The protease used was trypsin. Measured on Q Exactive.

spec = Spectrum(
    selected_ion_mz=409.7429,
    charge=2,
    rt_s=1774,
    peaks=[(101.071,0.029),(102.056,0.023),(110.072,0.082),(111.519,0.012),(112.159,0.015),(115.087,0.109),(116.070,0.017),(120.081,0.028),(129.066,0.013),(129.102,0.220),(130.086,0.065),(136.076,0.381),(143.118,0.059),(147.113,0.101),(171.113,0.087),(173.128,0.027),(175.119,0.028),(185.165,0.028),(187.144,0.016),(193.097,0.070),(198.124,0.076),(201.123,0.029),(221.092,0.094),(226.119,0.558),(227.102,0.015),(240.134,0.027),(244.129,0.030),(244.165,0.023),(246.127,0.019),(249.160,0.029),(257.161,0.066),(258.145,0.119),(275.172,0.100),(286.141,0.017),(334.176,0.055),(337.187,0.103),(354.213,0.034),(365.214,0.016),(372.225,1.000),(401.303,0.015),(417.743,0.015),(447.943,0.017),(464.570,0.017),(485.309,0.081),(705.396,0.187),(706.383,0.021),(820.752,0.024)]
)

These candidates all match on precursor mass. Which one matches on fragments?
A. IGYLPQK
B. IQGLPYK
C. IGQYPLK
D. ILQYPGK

IGYLPQK, choice A.

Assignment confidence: very strong, 99%
Interpreted peaks: [(372.225, "y3"), (226.119, "int PQ"), (136.076, "imm. Y"), (129.102, "y1-H2O"), (705.396, "y6"), (258.145, "y2-NH3"), (147.113, "y1"), (275.172, "y2"), (221.092, "int GY"), (171.113, "b2"), (485.309, "y4"), (198.124, "int PQ-CO"), (193.097, "int GY-CO"), (257.161, "y2-H2O"), (130.086, "y1-NH3"), (143.118, "a2"), (334.176, "b3"), (354.213, "y3-H2O"), (101.071, "imm. Q")]